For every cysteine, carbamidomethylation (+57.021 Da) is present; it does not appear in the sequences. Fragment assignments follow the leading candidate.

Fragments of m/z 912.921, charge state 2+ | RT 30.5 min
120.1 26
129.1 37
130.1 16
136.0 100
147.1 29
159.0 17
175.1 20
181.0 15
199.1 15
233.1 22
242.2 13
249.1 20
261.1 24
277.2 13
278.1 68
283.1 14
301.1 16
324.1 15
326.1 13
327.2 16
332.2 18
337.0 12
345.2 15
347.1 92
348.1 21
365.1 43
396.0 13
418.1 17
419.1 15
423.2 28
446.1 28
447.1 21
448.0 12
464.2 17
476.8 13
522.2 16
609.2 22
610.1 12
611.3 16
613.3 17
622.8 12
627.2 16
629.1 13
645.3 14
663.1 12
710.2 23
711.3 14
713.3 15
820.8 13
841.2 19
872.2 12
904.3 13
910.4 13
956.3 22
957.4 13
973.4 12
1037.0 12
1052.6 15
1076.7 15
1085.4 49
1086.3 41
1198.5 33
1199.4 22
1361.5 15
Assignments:
m/z 147.1: y(1) +K
m/z 423.2: y(3) +FE
m/z 522.2: y(4) +V
m/z 710.2: y(6) +TS
m/z 841.2: y(7) +M
m/z 956.3: y(8) +D
m/z 1085.4: y(9) +E
m/z 1198.5: y(10) +I
m/z 1361.5: y(11) +Y
m/z 278.1: b(2) +YN
m/z 365.1: b(3) +S
m/z 464.2: b(4) +V
m/z 627.2: b(5) +Y
m/z 129.1: y(1)-H2O
m/z 261.1: b(2)-NH3
m/z 347.1: b(3)-H2O
m/z 446.1: b(4)-H2O
m/z 337.0: a(3)
m/z 609.2: b(5)-H2O or y(5)
m/z 120.1: Imm-F
m/z 957.4: y(8) iso1
m/z 1086.3: y(9) iso1
Peptide call: YNSVYIEDMTSVFEK, 0.99
Modifications: none
Theoretical neutral mass: 1823.8288 Da
Matched intensity: 48%
Bonds covered: 11 of 14
Protein's organism: Drosophila melanogaster

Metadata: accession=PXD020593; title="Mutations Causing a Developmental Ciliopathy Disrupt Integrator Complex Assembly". Species in the dataset: Drosophila melanogaster and Homo sapiens. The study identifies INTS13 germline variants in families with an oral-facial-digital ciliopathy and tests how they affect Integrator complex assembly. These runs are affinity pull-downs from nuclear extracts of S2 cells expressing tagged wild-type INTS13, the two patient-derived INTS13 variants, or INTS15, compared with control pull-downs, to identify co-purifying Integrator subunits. The sample: strain: S2. The protease here was trypsin. The measurements were made on Orbitrap Fusion. The fragment scans are low resolution (about ±0.5 m/z).